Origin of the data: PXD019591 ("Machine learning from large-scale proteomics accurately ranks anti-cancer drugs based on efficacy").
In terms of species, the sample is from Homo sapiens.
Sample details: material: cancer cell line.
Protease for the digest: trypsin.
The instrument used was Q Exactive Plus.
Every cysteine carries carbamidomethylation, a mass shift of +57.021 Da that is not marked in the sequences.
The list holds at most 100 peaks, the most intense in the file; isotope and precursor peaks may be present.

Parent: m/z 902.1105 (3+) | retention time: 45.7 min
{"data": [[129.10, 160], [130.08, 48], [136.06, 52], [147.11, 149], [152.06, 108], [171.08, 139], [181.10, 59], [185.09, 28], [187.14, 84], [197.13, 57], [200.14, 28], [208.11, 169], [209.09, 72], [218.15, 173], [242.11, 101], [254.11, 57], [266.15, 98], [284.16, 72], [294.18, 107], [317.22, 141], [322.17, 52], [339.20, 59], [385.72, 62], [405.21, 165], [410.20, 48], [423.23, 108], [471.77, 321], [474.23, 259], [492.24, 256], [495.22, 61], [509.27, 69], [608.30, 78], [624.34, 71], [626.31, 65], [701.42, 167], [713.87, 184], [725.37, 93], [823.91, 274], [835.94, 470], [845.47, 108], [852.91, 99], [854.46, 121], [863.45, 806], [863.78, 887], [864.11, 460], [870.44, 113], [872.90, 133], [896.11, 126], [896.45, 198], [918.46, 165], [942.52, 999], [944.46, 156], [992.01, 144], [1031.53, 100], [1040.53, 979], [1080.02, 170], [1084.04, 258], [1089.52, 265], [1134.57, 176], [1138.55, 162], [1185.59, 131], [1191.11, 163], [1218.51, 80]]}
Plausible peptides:
1. QPLTSPGSVS[+79.9663]PSRDSSVPGSPSSIVAK [very likely]
2. QPLTSPGS[+79.9663]VSPSRDSSVPGSPSSIVAK [long shot]
The site of the modification is ambiguous.
Precursor mass error: -0.7 ppm; Explained intensity: 52%; Bond coverage: 9 of 26; Protein: Dematin (DMTN, Q08495); Order not shown by the fragments: Q1-L3, T4-S5, P6-S10, P11-V17, G19-S20, P21-I24
Marked peaks, assuming the first:
129.10  y1-18
130.08  y1-17
147.11  y1
185.09  SP internal
197.13  VP internal
200.14  y2-18
208.11  b2-18
209.09  b2-17
218.15  y2
242.11  SPG internal
266.15  SVP-18 internal
284.16  SVP internal
317.22  y3
322.17  b3-17
339.20  b3
385.72  y8-18(2+)
423.23  b4-17
471.77  y10(2+)
509.27  b5-18
701.42  y7
835.94  y17(2+)
845.47  y9
872.90  b17-18(2+)
896.11  precursor-18(3+)
896.45  precursor-18(3+)+i
942.52  y10
992.01  y21-98(2+)
1040.53  y22-98(2+)
1084.04  y23-98(2+)
1089.52  y22(2+)
1134.57  y24-98(2+)
1191.11  y25-98(2+)